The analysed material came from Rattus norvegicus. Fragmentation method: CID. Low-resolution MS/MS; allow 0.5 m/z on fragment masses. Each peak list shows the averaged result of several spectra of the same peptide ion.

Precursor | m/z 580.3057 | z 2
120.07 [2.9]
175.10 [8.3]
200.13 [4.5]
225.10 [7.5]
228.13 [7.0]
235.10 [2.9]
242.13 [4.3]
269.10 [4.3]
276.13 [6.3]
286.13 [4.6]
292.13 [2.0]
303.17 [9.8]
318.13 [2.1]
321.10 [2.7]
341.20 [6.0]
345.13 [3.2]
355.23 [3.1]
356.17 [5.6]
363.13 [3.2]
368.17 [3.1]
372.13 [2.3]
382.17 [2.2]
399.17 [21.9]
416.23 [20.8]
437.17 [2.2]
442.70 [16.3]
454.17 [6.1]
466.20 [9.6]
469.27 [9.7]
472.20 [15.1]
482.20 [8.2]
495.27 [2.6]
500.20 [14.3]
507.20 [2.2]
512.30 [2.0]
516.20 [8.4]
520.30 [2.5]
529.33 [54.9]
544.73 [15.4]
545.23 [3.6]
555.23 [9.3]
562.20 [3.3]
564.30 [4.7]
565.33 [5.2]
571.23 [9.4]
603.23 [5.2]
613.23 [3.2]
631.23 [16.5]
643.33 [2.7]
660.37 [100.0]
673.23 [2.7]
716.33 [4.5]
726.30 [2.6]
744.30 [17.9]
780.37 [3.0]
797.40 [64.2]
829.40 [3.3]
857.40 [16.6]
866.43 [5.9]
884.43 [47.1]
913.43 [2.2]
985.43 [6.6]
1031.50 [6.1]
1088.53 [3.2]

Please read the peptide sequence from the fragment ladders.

Neutral mass 1158.597 Da (precursor m/z 580.3057, 2+).

Start at 19.018 (water plus a proton) and follow the y series from the C-terminus:
y1 175.10: +156.08 = R
y2 303.17: +128.07 = K/Q
y3 416.23: +113.06 = L/I
y4 529.33: +113.10 = L/I
y5 660.37: +131.04 = M
y6 797.40: +137.03 = H
y7 884.43: +87.03 = S
y8 1031.50: +147.07 = F
y9 1088.53: +57.03 = G
Going from the last y ion to the whole peptide (MH+): 71.07 = A

Take a proton (1.007) as the start and read the b series from the N-terminus:
b 276.13: +275.12 = tentatively F + K/Q, or K/Q + M(+15.99), order unknown
b 363.13: +87.00 = S
b 500.20: +137.07 = H
b 631.23: +131.03 = M
b 744.30: +113.07 = L/I
b 857.40: +113.10 = L/I
b 985.43: +128.03 = K/Q
End of the b ladder to MH+ - H2O: 156.16 = R

The peptide in the match is AGFSHMLIQR, at 1158.597 Da by calculation. The ladders do not distinguish L from I or K from Q.

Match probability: 0.99
Fragment annotation: 175.10: y1+ | 303.17: y2+ | 416.23: y3+ | 529.33: y4+ | 660.37: y5+ | 797.40: y6+ | 884.43: y7+ | 442.70: y7++ | 1031.50: y8+ | 516.20: y8++ | 1088.53: y9+ | 544.73: y9++ | 276.13: b3+ | 363.13: b4+ | 500.20: b5+ | 631.23: b6+ | 744.30: b7+ | 857.40: b8+ | 985.43: b9+ | 286.13: y2-NH3+ | 512.30: y4-NH3+ | 643.33: y5-NH3+ | 780.37: y6-NH3+ | 866.43: y7-H2O+ | 345.13: b4-H2O+ | 482.20: b5-H2O+ | 613.23: b6-H2O+ | 726.30: b7-H2O+ | 472.20: a5+ | 603.23: a6+ | 716.33: a7+ | 829.40: a8+ | 399.17: y3-NH3+ or y6++ | 571.23: p-H2O++ | 120.07: immonium F